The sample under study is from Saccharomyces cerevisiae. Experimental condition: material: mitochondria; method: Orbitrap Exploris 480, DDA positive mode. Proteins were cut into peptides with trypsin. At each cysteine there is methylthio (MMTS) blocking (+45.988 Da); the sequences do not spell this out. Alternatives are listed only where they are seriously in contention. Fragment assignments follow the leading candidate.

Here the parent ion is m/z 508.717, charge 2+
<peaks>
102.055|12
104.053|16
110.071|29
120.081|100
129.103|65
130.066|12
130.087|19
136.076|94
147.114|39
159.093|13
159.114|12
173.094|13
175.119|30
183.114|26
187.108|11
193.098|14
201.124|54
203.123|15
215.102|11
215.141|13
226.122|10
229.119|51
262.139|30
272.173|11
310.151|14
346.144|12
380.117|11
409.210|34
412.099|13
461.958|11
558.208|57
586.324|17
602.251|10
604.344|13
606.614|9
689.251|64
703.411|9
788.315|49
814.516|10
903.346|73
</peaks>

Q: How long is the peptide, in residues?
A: The peptide is 8 residues long.

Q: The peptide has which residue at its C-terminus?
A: K, lysine.

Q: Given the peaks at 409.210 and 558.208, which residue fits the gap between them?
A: Observed difference: 148.998. Matching residue: cysteine (C) with methylthio (MMTS) blocking. Residue mass: 148.997.

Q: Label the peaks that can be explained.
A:
- 104.053: Imm-M
- 120.081: Imm-F
- 129.103: y1-18
- 130.087: y1-17
- 147.114: y1
- 187.108: internal DV-28
- 201.124: a2
- 215.102: internal DV
- 229.119: b2
- 262.139: y2
- 346.144: internal DVM
- 380.117: internal VMC
- 409.210: y3
- 412.099: internal CFD
- 558.208: y4
- 689.251: y5
- 788.315: y6
- 903.346: y7

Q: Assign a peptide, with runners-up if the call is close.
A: IDVMCFDK, high, 99%

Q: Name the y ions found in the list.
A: y1, y2, y3, y4, y5, y6 and y7.